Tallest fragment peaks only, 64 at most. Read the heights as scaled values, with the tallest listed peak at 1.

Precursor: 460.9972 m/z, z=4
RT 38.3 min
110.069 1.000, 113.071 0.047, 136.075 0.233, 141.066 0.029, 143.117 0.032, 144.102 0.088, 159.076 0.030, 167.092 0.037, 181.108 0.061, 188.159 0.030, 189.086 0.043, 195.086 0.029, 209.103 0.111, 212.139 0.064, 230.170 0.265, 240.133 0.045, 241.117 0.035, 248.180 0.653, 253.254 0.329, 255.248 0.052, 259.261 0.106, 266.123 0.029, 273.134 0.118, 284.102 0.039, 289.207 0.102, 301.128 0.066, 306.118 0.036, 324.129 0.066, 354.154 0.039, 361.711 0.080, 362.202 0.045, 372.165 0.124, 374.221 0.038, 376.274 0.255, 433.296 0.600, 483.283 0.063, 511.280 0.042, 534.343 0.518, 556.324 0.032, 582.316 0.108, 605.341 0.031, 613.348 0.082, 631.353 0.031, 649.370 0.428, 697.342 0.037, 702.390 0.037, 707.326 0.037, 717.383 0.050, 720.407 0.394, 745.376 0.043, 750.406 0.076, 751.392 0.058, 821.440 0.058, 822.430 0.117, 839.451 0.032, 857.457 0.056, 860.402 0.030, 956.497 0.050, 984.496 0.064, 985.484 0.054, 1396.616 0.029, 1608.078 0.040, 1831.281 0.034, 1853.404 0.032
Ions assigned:
H immonium	110.069
y2	433.296
y3	534.343
y4	649.370
y5	720.407
tag ion	230.170
y1	376.274
Y immonium	136.075
int HAY	372.165
int YH-CO	273.134
int HA	209.103
b6	613.348
b7	750.406
int YH	301.128
int HAD	324.129
b9	984.496
int HA-CO	181.108
b8	821.440
y6	857.457
a9	956.497
int GH-CO	167.092
y5-H2O	702.390
y6-H2O	839.451
b5	556.324
y4-H2O	631.353
int TG	159.076
int GH	195.086
int GHA	266.123
int TG-H2O	141.066
Suggested sequence: VRVNSGHAYHADTGK[+229.1629] (prob. 99%)
Chemical formula: C76[13C]4H126N25[15N]O24 | Calculated mass: 1839.9543 Da | Share of listed intensity explained: 64% | Neutral mass: 1839.960 Da | Order taken from the database: V1-S5

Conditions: Organism of origin: Mytilus galloprovincialis. Hemolymph pools centrifuged into hemocytes and serum; urea/thiourea/CHAPS lysis, acetone precipitation, TCEP/IAA, trypsin digestion; TMT-10plex labelling (5 control, 5 infected), high-pH reversed-phase fractionation into 8 fractions; nanoLC-MS/MS on LTQ-Orbitrap Elite. Digested with trypsin. The instrument used was LTQ Orbitrap Elite.